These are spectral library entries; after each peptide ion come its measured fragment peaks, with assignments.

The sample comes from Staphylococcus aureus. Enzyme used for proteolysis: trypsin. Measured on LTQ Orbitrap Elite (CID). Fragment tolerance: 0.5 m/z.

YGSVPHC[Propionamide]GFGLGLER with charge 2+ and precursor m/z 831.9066
peak 266.99 / 3; peak 290.10 / 5 b3-H2O; peak 355.04 / 13; peak 361.31 / 4; peak 415.03 / 3
peak 474.23 / 4 y4; peak 572.13 / 3; peak 580.60 / 11 y10++; peak 585.53 / 11; peak 587.44 / 4 y5
peak 593.73 / 3; peak 620.07 / 9 y11-H2O++; peak 623.40 / 2 b6-H2O; peak 629.04 / 100 y11++; peak 630.21 / 3
peak 644.52 / 6 y6; peak 678.65 / 10 y12++; peak 701.59 / 3; peak 713.06 / 7; peak 718.18 / 7
peak 722.12 / 6; peak 736.44 / 2; peak 741.71 / 5; peak 744.14 / 3; peak 750.81 / 3
peak 751.87 / 3; peak 760.33 / 4; peak 782.88 / 2; peak 785.87 / 4; peak 787.51 / 4
peak 791.43 / 4 y7; peak 796.05 / 4; peak 797.29 / 3; peak 799.34 / 3; peak 800.24 / 4
peak 801.44 / 7; peak 802.63 / 4; peak 803.89 / 3; peak 805.28 / 5; peak 806.49 / 3
peak 808.68 / 3; peak 809.76 / 9; peak 810.65 / 6; peak 812.82 / 8; peak 813.78 / 20
peak 814.65 / 10; peak 815.66 / 5; peak 817.62 / 2; peak 818.79 / 2; peak 819.92 / 5
peak 820.54 / 3; peak 822.17 / 9; peak 823.13 / 14 prec-H2O++; peak 848.51 / 13 y8; peak 849.54 / 8 y8 isotope
peak 1019.58 / 3 b9; peak 1022.59 / 26 y9; peak 1023.67 / 15 y9 isotope; peak 1024.66 / 3; peak 1159.61 / 6 y10
peak 1189.67 / 2 b11; peak 1256.67 / 53 y11; peak 1257.73 / 27 y11 isotope; peak 1488.89 / 3
Reliability: 0.90